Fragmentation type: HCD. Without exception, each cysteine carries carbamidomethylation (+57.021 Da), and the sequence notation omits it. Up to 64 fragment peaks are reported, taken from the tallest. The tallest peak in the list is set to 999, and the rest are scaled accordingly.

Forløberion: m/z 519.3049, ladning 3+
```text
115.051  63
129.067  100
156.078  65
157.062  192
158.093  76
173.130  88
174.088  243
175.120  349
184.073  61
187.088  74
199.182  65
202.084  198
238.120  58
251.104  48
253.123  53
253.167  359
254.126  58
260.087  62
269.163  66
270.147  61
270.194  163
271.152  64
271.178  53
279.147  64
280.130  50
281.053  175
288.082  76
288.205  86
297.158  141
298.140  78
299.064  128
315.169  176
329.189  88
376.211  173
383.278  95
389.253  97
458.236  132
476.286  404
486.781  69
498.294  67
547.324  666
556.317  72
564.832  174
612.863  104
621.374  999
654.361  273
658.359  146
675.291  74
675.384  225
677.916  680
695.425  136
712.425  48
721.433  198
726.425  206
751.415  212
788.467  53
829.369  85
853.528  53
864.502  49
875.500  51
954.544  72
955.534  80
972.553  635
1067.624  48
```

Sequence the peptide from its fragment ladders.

The neutral mass of the precursor (m/z 519.3049, 3+) is 1554.893 Da.

For the y series, read from the C-terminus and start from water plus a proton (19.018):
y1 175.120: +156.102 = R
y2 288.205: +113.085 = L/I
y3 389.253: +101.048 = T
y4 476.286: +87.033 = S
y5 547.324: +71.038 = A
y6 675.384: +128.060 = Q
y7 788.467: +113.083 = L/I
y8 875.500: +87.033 = S
y9 972.553: +97.053 = P
The last y ion falls 583.35 short of MH+, which corresponds to a gap, left open

b ladder, starting at 1.007 for a proton, read from the N-terminus:
b2 202.084: +201.077 = maybe N + S; order not shown
b3 315.169: +113.085 = L/I

The complement of y 972.553 lies 269.19 from b 315.169: maybe L/I + R; order not shown

Together the steps give <201.077>L<269.19>PSLQASTLR, with each open stretch written as its mass. Read L as L or I.

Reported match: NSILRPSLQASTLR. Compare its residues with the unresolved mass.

The gap of 201.077 is NS, calculated 201.075.
The gap of 269.19 is LR, calculated 269.185.
The peptide's calculated mass is 1554.884 Da.

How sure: high, 99%
Annotated peaks: 158.093 y1-NH3; 174.088 a2; 175.120 y1; 184.073 b2-H2O; 202.084 b2; 270.194 y2-H2O; 271.178 y2-NH3; 288.205 y2; 297.158 b3-H2O; 298.140 b3-NH3; 315.169 b3; 329.189 y6-H2O^2+; 376.211 b7-NH3^2+; 383.278 int. ILR; 389.253 y3; 476.286 y4; 486.781 y9^2+; 547.324 y5; 556.317 y10-NH3^2+; 564.832 y10^2+; 612.863 y11-NH3^2+; 621.374 y11^2+; 658.359 y6-NH3; 675.384 y6; 677.916 y12^2+; 712.425 y13-H2O^2+; 721.433 y13^2+; 751.415 b7-NH3; 788.467 y7; 864.502 b8-NH3; 875.500 y8; 954.544 y9-H2O; 955.534 y9-NH3; 972.553 y9